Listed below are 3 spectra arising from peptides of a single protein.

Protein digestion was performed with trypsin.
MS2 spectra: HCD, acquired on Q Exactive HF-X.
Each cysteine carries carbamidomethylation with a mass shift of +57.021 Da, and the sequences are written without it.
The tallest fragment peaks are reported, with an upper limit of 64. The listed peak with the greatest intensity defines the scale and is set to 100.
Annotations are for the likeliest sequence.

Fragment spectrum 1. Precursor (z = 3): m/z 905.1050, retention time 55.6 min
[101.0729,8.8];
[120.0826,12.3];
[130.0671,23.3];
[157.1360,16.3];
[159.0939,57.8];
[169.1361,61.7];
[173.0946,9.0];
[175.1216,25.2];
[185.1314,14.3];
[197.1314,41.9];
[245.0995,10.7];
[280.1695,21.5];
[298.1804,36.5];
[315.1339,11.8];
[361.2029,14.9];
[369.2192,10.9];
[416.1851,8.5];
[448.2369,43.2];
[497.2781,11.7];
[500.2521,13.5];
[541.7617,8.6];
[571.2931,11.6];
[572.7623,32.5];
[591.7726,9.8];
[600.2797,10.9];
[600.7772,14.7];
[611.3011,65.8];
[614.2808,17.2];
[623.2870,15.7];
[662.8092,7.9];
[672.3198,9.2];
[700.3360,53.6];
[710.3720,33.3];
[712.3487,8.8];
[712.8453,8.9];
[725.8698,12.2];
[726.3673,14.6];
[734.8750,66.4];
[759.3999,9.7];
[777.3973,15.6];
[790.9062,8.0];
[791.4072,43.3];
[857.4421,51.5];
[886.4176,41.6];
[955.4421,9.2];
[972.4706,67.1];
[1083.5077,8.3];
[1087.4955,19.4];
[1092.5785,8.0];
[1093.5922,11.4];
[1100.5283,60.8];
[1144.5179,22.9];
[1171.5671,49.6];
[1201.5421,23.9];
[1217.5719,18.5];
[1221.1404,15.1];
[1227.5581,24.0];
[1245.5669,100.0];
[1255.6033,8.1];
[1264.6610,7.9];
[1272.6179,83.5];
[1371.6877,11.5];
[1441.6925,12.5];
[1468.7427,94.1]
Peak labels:
ion	m/z
y1 +R	175.1216
y2 +W	361.2029
y3 +S	448.2369
y4 +Y	611.3011
y5 +V	710.3720
y6 +F	857.4421
y7 +D	972.4706
y8 +Q	1100.5283
y9 +A	1171.5671
y10 +T	1272.6179
y11 +V	1371.6877
y12 +P	1468.7427
y12++	734.8750
b4	500.2521
b5 +A	571.2931
b6 +E	700.3360
b7 +W	886.4176
b9 +SN	1087.4955
b10 +G	1144.5179
b10++	572.7623
b11 +T	1245.5669
b11++	623.2870
b13 +PV	1441.6925
y8-NH3	1083.5077
y8-H2O++	541.7617
y12-H2O++	725.8698
y12-NH3++	726.3673
b8-H2O	955.4421
b11-H2O	1227.5581
b11-H2O++	614.2808
b12-H2O++	662.8092
b13-H2O++	712.3487
a11	1217.5719
internal PV-CO	169.1361
internal TA	173.0946
internal PV	197.1314
internal TPV-H2O	280.1695
internal TPV	298.1804
internal AQD	315.1339
internal PVTA	369.2192
internal TAQD	416.1851
internal PVTAQ	497.2781
imm Q	101.0729
imm F	120.0826
imm W	159.0939
b13-H2O++ M+1	712.8453
Candidate: IRDDAEWSNGTPVTAQDFVYSWR
Certainty: 0.99
Other contenders: none close

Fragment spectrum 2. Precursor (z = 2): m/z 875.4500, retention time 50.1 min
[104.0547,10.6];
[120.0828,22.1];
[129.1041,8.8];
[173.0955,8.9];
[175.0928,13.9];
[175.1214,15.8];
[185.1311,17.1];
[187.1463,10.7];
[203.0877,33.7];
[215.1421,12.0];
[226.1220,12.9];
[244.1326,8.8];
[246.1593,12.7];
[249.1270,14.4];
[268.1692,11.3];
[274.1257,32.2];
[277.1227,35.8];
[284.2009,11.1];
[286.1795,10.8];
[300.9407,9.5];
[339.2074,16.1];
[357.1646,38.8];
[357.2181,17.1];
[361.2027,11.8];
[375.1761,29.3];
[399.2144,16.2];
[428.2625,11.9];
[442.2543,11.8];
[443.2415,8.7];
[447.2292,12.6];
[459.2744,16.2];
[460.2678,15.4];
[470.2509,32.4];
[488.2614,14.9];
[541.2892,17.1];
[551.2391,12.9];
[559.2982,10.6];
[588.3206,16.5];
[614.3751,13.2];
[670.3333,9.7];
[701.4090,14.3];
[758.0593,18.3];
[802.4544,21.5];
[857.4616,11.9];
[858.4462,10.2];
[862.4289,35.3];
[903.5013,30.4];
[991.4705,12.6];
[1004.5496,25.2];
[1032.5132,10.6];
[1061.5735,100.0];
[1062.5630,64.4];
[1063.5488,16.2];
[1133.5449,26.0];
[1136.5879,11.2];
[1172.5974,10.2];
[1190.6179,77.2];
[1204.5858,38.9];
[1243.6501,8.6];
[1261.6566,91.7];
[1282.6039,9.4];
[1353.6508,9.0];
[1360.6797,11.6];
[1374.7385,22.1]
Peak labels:
ion	m/z
y5	551.2391
y8 +PTI	862.4289
y9 +E	991.4705
y11 +AA	1133.5449
y12 +A	1204.5858
y14 +GV	1360.6797
b2 +FE	277.1227
b4 +LG	447.2292
y1-H2O	129.1041
y2-H2O	244.1326
a2	249.1270
imm F	120.0828
Candidate: FELGVAAAEPTISSDDK
Certainty: 0.90
Other contenders: none close

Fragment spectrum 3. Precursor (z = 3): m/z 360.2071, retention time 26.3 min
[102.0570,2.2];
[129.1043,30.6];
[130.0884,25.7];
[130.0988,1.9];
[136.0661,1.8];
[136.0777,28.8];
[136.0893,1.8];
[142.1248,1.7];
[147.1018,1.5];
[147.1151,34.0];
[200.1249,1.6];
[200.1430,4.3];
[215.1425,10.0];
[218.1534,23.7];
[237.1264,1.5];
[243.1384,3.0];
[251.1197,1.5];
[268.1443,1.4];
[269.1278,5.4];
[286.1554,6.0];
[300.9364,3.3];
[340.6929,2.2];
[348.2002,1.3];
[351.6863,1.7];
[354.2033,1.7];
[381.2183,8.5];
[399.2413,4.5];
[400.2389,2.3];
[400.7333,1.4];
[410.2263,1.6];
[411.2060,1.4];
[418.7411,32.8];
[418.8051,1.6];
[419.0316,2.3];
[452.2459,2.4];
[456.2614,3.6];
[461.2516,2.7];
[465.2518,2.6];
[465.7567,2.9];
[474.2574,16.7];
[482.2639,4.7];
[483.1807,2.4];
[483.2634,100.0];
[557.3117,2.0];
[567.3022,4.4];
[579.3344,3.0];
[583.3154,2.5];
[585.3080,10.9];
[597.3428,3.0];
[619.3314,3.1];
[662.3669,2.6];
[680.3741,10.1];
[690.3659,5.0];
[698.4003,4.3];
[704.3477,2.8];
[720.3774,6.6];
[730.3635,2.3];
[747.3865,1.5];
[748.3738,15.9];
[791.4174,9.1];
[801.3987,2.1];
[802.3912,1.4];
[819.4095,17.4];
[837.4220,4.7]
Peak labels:
ion	m/z
y1 +K	147.1151
y2 +A	218.1534
y3 +Y	381.2183
y4 +T	482.2639
y5 +T	583.3154
y6 +P	680.3741
y7++ +R	418.7411
y8++ +E	483.2634
b2 +LE	243.1384
b3 +R	399.2413
b3++	200.1249
b5 +PT	597.3428
b6 +T	698.4003
y1-H2O	129.1043
y1-NH3	130.0884
y2-H2O	200.1430
y6-H2O	662.3669
y7-NH3++	410.2263
y8-H2O++	474.2574
b5-H2O	579.3344
b6-H2O++	340.6929
a2	215.1425
precursor-H2O+++	354.2033
internal ER-H2O	268.1443
internal ER	286.1554
internal RPTT	456.2614
imm E	102.0570
imm Y	136.0777
Candidate: LERPTTYAK
Certainty: 0.99
Other contenders: none close

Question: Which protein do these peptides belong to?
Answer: Peptide ABC transporter substrate-binding protein (oppA, A0A1D2KMJ9, Brochothrix thermosphacta).

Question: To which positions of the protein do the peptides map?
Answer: FELGVAAAEPTISSDDK (82-98), IRDDAEWSNGTPVTAQDFVYSWR (104-126), LERPTTYAK (175-183).

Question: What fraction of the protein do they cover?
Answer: 49 out of 554 residues (9%).